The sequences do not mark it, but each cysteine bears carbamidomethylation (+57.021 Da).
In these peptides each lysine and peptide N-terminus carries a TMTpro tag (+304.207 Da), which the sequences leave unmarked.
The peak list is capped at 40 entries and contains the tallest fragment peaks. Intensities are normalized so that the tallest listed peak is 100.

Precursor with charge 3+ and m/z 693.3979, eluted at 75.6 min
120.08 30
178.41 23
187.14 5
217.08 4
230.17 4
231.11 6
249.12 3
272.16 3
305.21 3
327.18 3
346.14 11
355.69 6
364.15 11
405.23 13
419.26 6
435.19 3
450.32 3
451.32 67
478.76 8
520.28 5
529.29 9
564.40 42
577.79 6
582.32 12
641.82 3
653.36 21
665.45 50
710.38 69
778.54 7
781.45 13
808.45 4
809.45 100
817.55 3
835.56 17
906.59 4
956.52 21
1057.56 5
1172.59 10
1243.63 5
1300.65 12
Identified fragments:
m/z 451.32: y1
m/z 564.40: y2
m/z 665.45: y3
m/z 778.54: y4
m/z 835.56: y5
m/z 906.59: y6
m/z 419.26: b1
m/z 582.32: b2
m/z 653.36: b3
m/z 710.38: b4
m/z 809.45: b5
m/z 956.52: b6
m/z 1057.56: b7
m/z 1172.59: b8
m/z 1243.63: b9
m/z 1300.65: b10
m/z 817.55: y5-H2O
m/z 781.45: a5
m/z 217.08: int. TD
m/z 231.11: int. FT-H2O
m/z 249.12: int. FT
m/z 272.16: int. GLT
m/z 346.14: int. FTD-H2O
m/z 364.15: int. FTD
m/z 435.19: int. FTDA
m/z 120.08: imm F
m/z 305.21: tag ion
Candidate: NYAGVFTDAGLTLK
Conf.: almost certain, 99%
Formula: C83[13C]14H154N18[15N]4O27 | Explained intensity: 85% | Species: Bos taurus | Precursor neutral mass: 2077.172 Da

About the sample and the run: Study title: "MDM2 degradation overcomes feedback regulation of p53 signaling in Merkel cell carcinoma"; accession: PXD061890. The sample was prepared from Homo sapiens. Enzymatic digestion was performed using trypsin. Instrument: Orbitrap Fusion Lumos (fragmentation by HCD).